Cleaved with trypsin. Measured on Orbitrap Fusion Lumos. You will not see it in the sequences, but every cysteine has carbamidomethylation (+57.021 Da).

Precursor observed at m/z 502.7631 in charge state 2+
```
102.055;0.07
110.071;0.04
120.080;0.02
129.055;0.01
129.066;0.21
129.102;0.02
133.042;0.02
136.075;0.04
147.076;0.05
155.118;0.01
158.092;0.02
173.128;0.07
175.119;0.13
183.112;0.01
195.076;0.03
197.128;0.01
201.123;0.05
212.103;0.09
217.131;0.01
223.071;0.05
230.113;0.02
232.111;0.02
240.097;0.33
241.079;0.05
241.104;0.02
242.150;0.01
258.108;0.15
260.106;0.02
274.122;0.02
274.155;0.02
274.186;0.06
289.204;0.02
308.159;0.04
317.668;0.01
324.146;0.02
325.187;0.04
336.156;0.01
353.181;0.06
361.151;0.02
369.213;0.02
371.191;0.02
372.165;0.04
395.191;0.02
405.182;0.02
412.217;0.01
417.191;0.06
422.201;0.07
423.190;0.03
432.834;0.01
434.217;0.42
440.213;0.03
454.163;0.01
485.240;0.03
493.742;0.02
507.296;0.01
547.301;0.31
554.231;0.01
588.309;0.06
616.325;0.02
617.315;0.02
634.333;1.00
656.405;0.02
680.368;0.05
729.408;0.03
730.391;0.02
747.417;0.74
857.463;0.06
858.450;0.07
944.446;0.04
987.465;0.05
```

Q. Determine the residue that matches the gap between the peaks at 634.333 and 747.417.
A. Taking the difference yields 113.084, in agreement with leucine or isoleucine (L/I), residue mass 113.084.

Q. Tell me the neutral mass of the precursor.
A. Taking the proton mass 1.00728 off the m/z and then multiplying by 2 gives 1003.512 Da.

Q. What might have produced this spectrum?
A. EQLSICVR, probability 99%

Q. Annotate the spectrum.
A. {"a1": 102.055, "immonium C(cam)": 133.042, "y1-17": 158.092, "int(LS-28)": 173.128, "y1": 175.119, "int(LS-18)": 183.112, "int(LS)": 201.123, "a2": 230.113, "int(CV-28)": 232.111, "b2-18": 240.097, "b2-17": 241.079, "int(QL)": 242.150, "b2": 258.108, "int(CV)": 260.106, "int(IC)": 274.122, "y4^2": 274.155, "y2": 274.186, "y5^2": 317.668, "b3-18": 353.181, "int(SIC)": 361.151, "b3": 371.191, "y3-17": 417.191, "y3": 434.217, "b4-18": 440.213, "y4": 547.301, "y5-18": 616.325, "y5": 634.333, "y6-18": 729.408, "y6-17": 730.391, "y6": 747.417, "y7-18": 857.463, "y7-17": 858.450}

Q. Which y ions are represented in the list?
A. y1, y2, y3, y4, y5 and y6.

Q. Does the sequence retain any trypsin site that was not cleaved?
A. No.